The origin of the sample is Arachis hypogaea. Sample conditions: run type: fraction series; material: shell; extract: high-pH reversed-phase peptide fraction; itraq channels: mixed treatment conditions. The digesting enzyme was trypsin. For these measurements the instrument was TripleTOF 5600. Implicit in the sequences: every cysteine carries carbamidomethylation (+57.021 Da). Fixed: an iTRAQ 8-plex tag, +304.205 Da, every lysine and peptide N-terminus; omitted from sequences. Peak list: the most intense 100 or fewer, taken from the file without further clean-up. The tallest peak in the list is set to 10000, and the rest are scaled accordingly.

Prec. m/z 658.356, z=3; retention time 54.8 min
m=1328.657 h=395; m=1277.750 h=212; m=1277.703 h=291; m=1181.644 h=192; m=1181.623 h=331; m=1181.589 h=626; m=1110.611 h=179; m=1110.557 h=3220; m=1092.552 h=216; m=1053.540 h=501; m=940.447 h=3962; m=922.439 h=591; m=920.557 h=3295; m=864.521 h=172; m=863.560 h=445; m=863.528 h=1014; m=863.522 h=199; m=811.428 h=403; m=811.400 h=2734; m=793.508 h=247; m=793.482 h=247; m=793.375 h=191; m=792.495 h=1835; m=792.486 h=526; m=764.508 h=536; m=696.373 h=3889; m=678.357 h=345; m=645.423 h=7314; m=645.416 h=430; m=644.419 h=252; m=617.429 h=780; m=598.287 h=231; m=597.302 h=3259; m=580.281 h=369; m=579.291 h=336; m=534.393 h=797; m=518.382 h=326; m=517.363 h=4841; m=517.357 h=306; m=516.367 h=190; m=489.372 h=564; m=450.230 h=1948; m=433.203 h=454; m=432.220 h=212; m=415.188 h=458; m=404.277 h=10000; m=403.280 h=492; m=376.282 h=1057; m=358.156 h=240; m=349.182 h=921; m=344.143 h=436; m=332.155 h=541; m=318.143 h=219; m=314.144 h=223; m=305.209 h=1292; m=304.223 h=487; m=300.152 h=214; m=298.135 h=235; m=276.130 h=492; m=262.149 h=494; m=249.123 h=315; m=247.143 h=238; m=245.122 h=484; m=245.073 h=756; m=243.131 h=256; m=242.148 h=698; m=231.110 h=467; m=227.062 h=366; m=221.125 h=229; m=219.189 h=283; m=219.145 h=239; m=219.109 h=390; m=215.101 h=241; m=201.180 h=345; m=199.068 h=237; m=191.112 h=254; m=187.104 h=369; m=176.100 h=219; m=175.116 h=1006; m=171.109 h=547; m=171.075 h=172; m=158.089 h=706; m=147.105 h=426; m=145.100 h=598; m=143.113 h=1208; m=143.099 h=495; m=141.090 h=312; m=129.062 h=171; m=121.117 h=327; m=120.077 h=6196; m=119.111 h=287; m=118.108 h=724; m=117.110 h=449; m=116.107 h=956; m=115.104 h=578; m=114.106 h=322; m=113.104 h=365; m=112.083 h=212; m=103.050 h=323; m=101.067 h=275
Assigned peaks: y1 = 175.116, y2 = 262.149, y3 = 349.182, y4 = 450.230, y5 = 597.302, y6 = 696.373, y7 = 811.400, y8 = 940.447, y9 = 1053.540, y10 = 1110.557, y11 = 1181.589, y12 = 1328.657, b1 = 404.277, b2 = 517.363, b3 = 645.423, b4 = 792.495, b5 = 863.528, b6 = 920.557, b9 = 1277.703, y2-NH3 = 245.122, y3-NH3 = 332.155, y4-H2O = 432.220, y4-NH3 = 433.203, y5-H2O = 579.291, y5-NH3 = 580.281, y6-H2O = 678.357, y7-H2O = 793.375, y8-H2O = 922.439, y10-H2O = 1092.552, a1 = 376.282, a2 = 489.372, a3 = 617.429, internal VF = 247.143, internal FT = 249.123, reporter = 113.104, reporter = 114.106, reporter = 115.104, reporter = 116.107, reporter = 117.110, reporter = 118.108, reporter = 119.111, reporter = 121.117
First choice: VLQFAGIEDVFTSSR
Assignment confidence: almost certain, 99%
Modified residues: only the fixed ones | Explained intensity: 69% | Backbone bonds with an ion: 14 of 14 | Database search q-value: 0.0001 | Source protein: Small ribosomal subunit protein uS5 (Ahy_A02g005645, A0A445E7V8)